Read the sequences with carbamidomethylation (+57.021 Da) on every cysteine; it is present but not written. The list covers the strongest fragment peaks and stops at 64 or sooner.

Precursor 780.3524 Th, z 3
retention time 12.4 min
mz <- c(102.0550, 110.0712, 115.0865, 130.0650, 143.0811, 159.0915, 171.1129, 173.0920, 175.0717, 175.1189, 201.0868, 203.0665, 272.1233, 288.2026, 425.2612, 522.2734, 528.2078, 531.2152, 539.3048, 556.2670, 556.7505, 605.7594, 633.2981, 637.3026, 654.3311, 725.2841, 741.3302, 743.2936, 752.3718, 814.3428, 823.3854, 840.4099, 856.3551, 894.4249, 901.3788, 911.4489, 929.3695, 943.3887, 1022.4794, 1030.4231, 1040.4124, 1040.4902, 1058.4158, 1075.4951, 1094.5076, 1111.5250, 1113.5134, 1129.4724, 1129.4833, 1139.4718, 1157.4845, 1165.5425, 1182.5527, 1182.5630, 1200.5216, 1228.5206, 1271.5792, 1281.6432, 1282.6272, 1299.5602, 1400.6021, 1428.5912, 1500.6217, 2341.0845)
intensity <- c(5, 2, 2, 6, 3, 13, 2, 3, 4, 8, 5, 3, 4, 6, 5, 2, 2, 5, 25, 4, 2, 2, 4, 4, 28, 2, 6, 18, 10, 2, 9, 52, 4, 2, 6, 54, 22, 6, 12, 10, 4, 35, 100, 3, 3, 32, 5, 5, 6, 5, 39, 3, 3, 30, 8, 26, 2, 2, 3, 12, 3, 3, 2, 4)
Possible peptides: {"DSDGRPDWEVAAEAWDNHLR": "99%"}
Mods: none
Molecular formula: C100H143N31O35
Theoretical neutral mass: 2338.0363 Da
Mass error: -0.4 ppm
Explained intensity: 91%
Bonds covered: 15 of 19
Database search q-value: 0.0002
Measured neutral mass: 2338.035 Da
Residues whose order the peaks leave open: D1-S2, D3-R5, P6-D7
Fragment ions: y1 (175.1189) | y2 (288.2026) | y3 (425.2612) | y4 (539.3048) | y5 (654.3311) | y6 (840.4099) | y7 (911.4489) | y8 (1040.4902) | y9 (1111.5250) | y9++ (556.2670) | y10 (1182.5630) | y11 (1281.6432) | b2 (203.0665) | b5 (531.2152) | b7 (743.2936) | b8 (929.3695) | b9 (1058.4158) | b10 (1157.4845) | b11 (1228.5206) | b12 (1299.5602) | b13 (1428.5912) | y4-NH3 (522.2734) | y5-NH3 (637.3026) | y6-NH3 (823.3854) | y7-NH3 (894.4249) | y8-H2O (1022.4794) | y9-NH3 (1094.5076) | y10-NH3 (1165.5425) | b7-H2O (725.2841) | b9-H2O (1040.4124) | b10-H2O (1139.4718) | b11-H2O++ (605.7594) | a2 (175.0717) | a8 (901.3788) | a9 (1030.4231) | a10 (1129.4833) | a11 (1200.5216) | a13 (1400.6021) | internal AA-CO (115.0865) | internal AA (143.0811) | internal VA (171.1129) | internal AE-CO (173.0920) | internal AE (201.0868) | internal AAE (272.1233) | internal PDWE (528.2078) | Imm-E (102.0550) | Imm-H (110.0712) | Imm-W (159.0915)

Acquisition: Cleaved with trypsin. The instrument in this experiment was Orbitrap Fusion Lumos.